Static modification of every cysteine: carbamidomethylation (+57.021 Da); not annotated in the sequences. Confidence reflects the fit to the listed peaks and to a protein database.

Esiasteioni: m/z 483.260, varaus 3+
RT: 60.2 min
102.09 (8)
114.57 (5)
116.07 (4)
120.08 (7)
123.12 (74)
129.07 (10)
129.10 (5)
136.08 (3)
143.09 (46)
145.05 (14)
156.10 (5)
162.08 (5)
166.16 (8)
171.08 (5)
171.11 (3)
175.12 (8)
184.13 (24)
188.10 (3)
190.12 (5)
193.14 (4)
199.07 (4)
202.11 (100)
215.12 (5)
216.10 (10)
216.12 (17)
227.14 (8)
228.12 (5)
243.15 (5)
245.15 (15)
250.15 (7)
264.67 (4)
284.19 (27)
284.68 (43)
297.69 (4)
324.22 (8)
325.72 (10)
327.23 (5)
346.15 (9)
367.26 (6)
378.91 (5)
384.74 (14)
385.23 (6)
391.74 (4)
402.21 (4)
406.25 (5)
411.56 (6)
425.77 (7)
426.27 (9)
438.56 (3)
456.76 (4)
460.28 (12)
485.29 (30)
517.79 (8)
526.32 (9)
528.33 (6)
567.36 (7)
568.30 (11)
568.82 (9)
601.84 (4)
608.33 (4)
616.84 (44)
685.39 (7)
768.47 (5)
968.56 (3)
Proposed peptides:
1) TNPTDLTNIFRR (prob. 90%)
Modified residues: none; Elemental formula: C62H102N20O20; Theoretical neutral mass: 1446.7579 Da; Explained intensity: 14%; Stretches of unproven order: T1-N2, P3-T4, L6-R11
Peak assignments: 175.12 y1, 460.28 y7^2+, 517.79 y8^2+, 616.84 y10^2+, 411.56 y10^3+, 216.10 b2, 608.33 y10-17^2+, 199.07 b2-17, 188.10 a2, 120.08 imm(F)

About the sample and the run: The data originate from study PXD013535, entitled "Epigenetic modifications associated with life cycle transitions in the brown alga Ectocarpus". The sample was obtained from Ectocarpus siliculosus. Recorded for this sample: strain: Ec32; material: histones from isolated nuclei; extract: acid-extracted histones, SDS-PAGE gel band, protease digest. Protease for the digest: trypsin. The instrument was Q Exactive HF-X, and the fragmentation method was HCD.